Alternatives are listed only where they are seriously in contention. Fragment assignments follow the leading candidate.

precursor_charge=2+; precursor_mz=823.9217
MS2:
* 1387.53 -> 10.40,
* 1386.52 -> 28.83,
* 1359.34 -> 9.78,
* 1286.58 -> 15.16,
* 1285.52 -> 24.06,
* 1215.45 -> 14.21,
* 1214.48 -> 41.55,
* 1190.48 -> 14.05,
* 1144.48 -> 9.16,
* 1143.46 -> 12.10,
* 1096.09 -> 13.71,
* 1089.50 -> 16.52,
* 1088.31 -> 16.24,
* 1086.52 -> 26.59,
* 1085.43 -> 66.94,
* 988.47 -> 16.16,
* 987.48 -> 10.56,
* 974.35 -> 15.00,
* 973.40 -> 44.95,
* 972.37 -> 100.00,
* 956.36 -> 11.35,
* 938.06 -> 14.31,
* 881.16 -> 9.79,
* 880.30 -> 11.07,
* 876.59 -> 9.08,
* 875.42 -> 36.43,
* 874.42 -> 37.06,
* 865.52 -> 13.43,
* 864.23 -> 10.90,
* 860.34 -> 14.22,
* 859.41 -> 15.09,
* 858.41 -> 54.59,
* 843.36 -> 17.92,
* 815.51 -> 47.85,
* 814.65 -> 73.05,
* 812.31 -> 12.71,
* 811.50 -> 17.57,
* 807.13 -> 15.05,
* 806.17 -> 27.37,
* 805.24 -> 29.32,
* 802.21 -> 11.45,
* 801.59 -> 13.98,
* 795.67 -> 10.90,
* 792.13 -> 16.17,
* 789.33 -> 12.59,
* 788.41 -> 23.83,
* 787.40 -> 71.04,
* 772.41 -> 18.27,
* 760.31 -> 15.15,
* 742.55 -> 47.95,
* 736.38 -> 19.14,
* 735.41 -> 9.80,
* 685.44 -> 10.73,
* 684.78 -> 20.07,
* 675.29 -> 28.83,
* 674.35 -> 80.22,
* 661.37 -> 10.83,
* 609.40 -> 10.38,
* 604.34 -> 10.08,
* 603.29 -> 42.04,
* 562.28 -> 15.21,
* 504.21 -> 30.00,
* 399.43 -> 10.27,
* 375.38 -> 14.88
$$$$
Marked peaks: 504.21 y4+ | 562.28 b5+ | 603.29 y5+ | 604.34 y5+ iso1 | 674.35 y6+ | 742.55 y14++ | 787.40 y7+ | 788.41 y7+ iso1 | 814.65 prec-H2O++ | 843.36 b8-NH3+ | 858.41 y8+ | 859.41 y8+ iso1 | 956.36 b9-NH3+ | 972.37 y9+ | 1085.43 y10+ | 1086.52 y10+ iso1 | 1143.46 b11+ | 1144.48 b11+ iso1 | 1214.48 y11+ | 1215.45 y11+ iso1 | 1285.52 y12+ | 1286.58 y12+ iso1 | 1386.52 y13+ | 1387.53 y13+ iso1
Call: YPTAELNALAVEAER
Conf.: almost certain
Modified residues: none; Calculated monoisotopic mass: 1645.8312 Da; Matched intensity: 55%; Bonds covered: 11 of 14; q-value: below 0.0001

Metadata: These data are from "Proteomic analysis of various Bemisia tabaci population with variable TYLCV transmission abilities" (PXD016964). Biological source: Bemisia tabaci. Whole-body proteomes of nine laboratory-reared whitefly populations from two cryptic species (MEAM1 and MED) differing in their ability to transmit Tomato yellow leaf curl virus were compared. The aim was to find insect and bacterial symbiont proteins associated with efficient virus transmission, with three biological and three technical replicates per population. Sample conditions: material: whole adult insects; medium: cotton seedlings. The enzyme used for digestion was trypsin. Run on LTQ Orbitrap Velos. Fragment tolerance: 0.5 m/z.